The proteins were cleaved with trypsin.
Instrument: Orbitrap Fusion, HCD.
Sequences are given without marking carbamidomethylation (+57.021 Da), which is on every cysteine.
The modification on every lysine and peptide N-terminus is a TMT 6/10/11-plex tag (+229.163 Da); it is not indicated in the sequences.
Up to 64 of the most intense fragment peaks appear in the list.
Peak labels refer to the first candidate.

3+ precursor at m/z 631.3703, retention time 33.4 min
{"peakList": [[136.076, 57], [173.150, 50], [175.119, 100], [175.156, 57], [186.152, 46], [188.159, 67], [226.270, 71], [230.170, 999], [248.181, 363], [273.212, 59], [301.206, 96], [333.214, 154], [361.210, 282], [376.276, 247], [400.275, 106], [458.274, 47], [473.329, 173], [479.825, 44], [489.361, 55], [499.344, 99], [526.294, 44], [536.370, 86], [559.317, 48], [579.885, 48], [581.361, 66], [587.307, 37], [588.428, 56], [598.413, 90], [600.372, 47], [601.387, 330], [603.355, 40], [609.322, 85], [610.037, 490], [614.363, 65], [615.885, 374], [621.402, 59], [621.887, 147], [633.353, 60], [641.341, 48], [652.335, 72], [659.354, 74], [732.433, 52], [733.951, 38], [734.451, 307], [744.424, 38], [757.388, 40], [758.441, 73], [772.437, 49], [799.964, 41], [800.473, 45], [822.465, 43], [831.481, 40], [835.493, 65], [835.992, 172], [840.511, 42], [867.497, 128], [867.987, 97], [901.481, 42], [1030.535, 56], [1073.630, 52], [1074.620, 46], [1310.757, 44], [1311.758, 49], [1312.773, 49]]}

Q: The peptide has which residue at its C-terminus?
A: Residue: lysine (K).

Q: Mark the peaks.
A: 376.28: y1 | 601.39: y3 | 479.83: y4++ | 536.37: y5++ | 579.89: y6++ | 361.21: b1 | 587.31: b3 | 333.21: a1 | 610.04: parent-CH4SO+++ | 230.17: tag ion

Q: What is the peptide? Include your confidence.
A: MPEM(ox)SIKPQK
Confidence: high, 98%

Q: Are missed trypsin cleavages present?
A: Missed cleavages: none.

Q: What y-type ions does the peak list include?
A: y1, y3, y4, y5 and y6.

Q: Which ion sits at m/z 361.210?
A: Ion: b1. m/z: 361.210. Corresponds to the first residue (M), charge 1+.

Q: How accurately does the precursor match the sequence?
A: Expected m/z 631.3699; deviation +0.6 ppm.